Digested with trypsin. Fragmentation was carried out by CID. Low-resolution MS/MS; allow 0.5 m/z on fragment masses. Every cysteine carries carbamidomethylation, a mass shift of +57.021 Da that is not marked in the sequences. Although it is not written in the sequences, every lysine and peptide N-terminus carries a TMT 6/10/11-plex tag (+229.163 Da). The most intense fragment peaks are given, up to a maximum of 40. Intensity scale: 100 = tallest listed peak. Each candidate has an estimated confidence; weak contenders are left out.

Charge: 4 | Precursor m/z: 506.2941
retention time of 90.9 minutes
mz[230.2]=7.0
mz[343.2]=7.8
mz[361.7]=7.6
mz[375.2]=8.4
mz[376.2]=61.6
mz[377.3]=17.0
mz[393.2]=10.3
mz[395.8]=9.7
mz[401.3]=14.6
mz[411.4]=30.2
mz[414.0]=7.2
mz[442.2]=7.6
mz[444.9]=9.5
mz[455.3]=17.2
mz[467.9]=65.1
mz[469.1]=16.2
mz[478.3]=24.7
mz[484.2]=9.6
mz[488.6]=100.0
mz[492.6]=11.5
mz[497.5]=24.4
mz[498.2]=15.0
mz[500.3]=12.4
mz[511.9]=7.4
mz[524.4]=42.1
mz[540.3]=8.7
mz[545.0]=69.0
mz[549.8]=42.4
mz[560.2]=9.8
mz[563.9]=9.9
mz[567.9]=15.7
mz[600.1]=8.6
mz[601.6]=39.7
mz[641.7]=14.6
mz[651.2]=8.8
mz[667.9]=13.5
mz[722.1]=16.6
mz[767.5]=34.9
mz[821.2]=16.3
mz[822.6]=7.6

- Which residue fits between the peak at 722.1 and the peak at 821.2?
  A difference of 99.1 is observed; it matches valine (V), residue mass 99.1.

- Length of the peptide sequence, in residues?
  It has 14 residues.

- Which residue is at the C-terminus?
  It is lysine (K).

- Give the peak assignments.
  376.2 = y(1) +K; 560.2 = y(3) +AI; 444.9 = y(6)^2 +EAQ; 488.6 = y(7)^2 +S; 545.0 = y(8)^2 +I; 601.6 = y(9)^2 +L; 651.2 = b(3) +EEY; 722.1 = b(4) +A; 361.7 = b(4)^2; 821.2 = b(5) +V; 411.4 = b(5)^2; 467.9 = b(6)^2 +L; 524.4 = b(7)^2 +I; 567.9 = b(8)^2 +S; 667.9 = b(10)^2 +EA; 767.5 = b(12)^2 +QA; 377.3 = y(1) M+1

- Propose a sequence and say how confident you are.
  EEYAVLISEAQAIK
Probability correct: 99%

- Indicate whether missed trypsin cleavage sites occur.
  It has none.

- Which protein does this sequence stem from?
  Cytoplasmic dynein 1 heavy chain 1 (Dync1h1, Q9JHU4), residues 3447 to 3460.

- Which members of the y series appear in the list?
  y1, y3, y6, y7, y8 and y9.